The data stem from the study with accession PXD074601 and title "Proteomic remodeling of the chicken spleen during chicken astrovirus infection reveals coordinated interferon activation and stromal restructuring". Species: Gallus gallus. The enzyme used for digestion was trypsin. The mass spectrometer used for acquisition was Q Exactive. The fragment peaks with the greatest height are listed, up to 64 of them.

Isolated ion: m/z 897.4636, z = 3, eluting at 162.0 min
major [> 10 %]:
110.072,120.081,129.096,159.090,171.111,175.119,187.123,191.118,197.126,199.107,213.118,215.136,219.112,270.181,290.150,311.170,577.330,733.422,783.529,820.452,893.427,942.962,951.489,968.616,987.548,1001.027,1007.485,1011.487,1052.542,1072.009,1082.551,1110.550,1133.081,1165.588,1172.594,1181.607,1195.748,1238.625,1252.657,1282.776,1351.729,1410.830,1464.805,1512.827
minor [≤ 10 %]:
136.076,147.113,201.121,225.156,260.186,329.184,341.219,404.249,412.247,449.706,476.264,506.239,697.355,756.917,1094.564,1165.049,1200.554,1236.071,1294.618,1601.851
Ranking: {"LTNPTYGDLNHLVSLTMSGVTTSLR": 0.99}
Mods: none
Formula: C116H192N32O39S
Calculated monoisotopic mass: 2689.3745 Da
Precursor error: -2.1 ppm
Explained intensity: 54%
Cleavages seen: 15 of 24
Assigned peaks: 175.12 = y1+, 577.33 = y5+, 733.42 = y7+, 820.45 = y8+, 951.49 = y9+, 1052.54 = y10+, 1252.66 = y12+, 1351.73 = y13+, 1464.81 = y14+, 1601.85 = y15+, 1001.03 = y19++, 1082.55 = y20++, 1133.08 = y21++, 1181.61 = y22++, 1238.63 = y23++, 215.14 = b2+, 329.18 = b3+, 1172.59 = y22-H2O++, 197.13 = b2-H2O+, 311.17 = b3-H2O+, 171.11 = int(PT-CO), 199.11 = int(PT), 201.12 = int(SL), 110.07 = imm. H, 136.08 = imm. Y